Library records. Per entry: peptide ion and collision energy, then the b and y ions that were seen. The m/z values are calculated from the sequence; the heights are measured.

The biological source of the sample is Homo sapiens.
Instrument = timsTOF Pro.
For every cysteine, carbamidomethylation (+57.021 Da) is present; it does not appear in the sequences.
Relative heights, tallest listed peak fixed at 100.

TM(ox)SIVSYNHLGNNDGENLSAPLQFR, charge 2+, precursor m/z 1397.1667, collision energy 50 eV
322.19 ... 100 "y2"
450.25 ... 90 "y3"
1162.56 ... 80 "b10"
818.45 ... 44 "y7"
660.38 ... 42 "y5"
548.27 ... 41 "b5"
931.54 ... 22 "y8"
1045.58 ... 22 "y9"

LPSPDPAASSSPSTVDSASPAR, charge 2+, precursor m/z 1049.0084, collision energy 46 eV
1261.60 ... 100 "y13"
211.14 ... 87 "b2"
836.41 ... 68 "b9"
802.41 ... 60 "y8"
1107.53 ... 59 "b12"
990.49 ... 37 "y10"
1490.71 ... 29 "y16"

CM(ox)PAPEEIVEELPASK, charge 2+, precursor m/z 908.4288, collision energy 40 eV
476.16 ... 100 "b4"
402.23 ... 59 "y4"
308.07 ... 39 "b2"
573.22 ... 37 "b5"
644.36 ... 33 "y6"
515.32 ... 32 "y5"
831.30 ... 29 "b7"
1114.60 ... 27 "y10"
1243.64 ... 26 "y11"
305.18 ... 22 "y3"
944.39 ... 20 "b8"
985.56 ... 16 "y9"
872.47 ... 12 "y8"
1508.78 ... 12 "y14"
773.40 ... 11 "y7"
1340.69 ... 6 "y12"
1043.45 ... 6 "b9"

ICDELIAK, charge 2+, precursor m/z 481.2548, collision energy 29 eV
688.39 ... 100 "y6"
518.19 ... 95 "b4"
218.15 ... 69 "y2"
331.23 ... 57 "y3"
573.36 ... 47 "y5"
848.42 ... 44 "y7"
631.28 ... 43 "b5"
444.32 ... 36 "y4"
389.15 ... 33 "b3"

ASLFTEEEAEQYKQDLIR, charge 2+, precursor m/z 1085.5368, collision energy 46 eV
520.28 ... 100 "b5"
1063.59 ... 65 "y8"
1263.67 ... 55 "y10"
401.29 ... 54 "y3"
419.23 ... 54 "b4"
649.32 ... 53 "b6"
772.47 ... 52 "y6"
1107.48 ... 50 "b10"
935.53 ... 46 "y7"
978.44 ... 44 "b9"
644.37 ... 39 "y5"
1192.63 ... 35 "y9"
778.36 ... 11 "b7"

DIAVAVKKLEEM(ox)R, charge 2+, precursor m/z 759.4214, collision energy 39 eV
399.22 ... 100 "b4"
470.26 ... 86 "b5"
300.16 ... 29 "b3"
580.24 ... 27 "y4"
322.15 ... 24 "y2"
1048.58 ... 23 "y8"
569.33 ... 19 "b6"
1119.62 ... 15 "y9"
949.51 ... 4 "y7"

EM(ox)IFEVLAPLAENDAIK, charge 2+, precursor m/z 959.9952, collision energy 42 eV
970.52 ... 100 "y9"
666.28 ... 48 "b5"
878.43 ... 47 "b7"
390.17 ... 45 "b3"
1041.56 ... 41 "y10"
765.35 ... 40 "b6"
277.09 ... 39 "b2"
331.23 ... 31 "y3"
560.30 ... 24 "y5"
537.24 ... 23 "b4"
1154.64 ... 21 "y11"
949.47 ... 20 "b8"
873.47 ... 19 "y8"
446.26 ... 18 "y4"
689.35 ... 16 "y6"
1159.61 ... 16 "b10"
1529.82 ... 14 "y14"
1253.71 ... 13 "y12"
260.20 ... 12 "y2"
1230.64 ... 11 "b11"
1382.75 ... 9 "y13"
760.38 ... 3 "y7"

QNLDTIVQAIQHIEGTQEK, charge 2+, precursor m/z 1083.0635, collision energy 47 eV
562.28 ... 100 "y5"
471.22 ... 44 "b4"
356.19 ... 32 "b3"
691.33 ... 32 "y6"
1069.53 ... 32 "y9"
784.42 ... 30 "b7"
572.27 ... 27 "b5"
404.21 ... 26 "y3"
1253.65 ... 25 "y11"
804.41 ... 23 "y7"
505.26 ... 23 "y4"
1381.71 ... 15 "y12"
941.47 ... 14 "y8"
912.48 ... 13 "b8"
685.35 ... 13 "b6"
1182.61 ... 13 "y10"
1480.78 ... 13 "y13"

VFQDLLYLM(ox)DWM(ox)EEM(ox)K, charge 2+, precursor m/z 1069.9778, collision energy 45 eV
885.35 ... 100 "y6"
552.23 ... 96 "y4"
699.27 ... 94 "y5"
247.14 ... 83 "b2"
716.40 ... 78 "b6"
879.46 ... 78 "b7"
1260.49 ... 75 "y9"
603.31 ... 72 "b5"
375.20 ... 46 "b3"
1649.73 ... 38 "y12"
992.55 ... 36 "b8"
1000.38 ... 36 "y7"
1536.64 ... 33 "y11"
1147.41 ... 32 "y8"
490.23 ... 17 "b4"
1423.56 ... 17 "y10"

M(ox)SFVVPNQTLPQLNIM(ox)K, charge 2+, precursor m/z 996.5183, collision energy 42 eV
580.28 ... 100 "b5"
481.21 ... 94 "b4"
382.14 ... 56 "b3"
919.43 ... 45 "b8"
859.47 ... 39 "y7"
677.33 ... 35 "b6"
972.55 ... 28 "y8"
1073.60 ... 28 "y9"
235.07 ... 24 "b2"
1133.57 ... 23 "b10"
521.28 ... 20 "y4"
294.15 ... 18 "y2"
1358.68 ... 16 "b12"
1412.76 ... 16 "y12"
762.42 ... 15 "y6"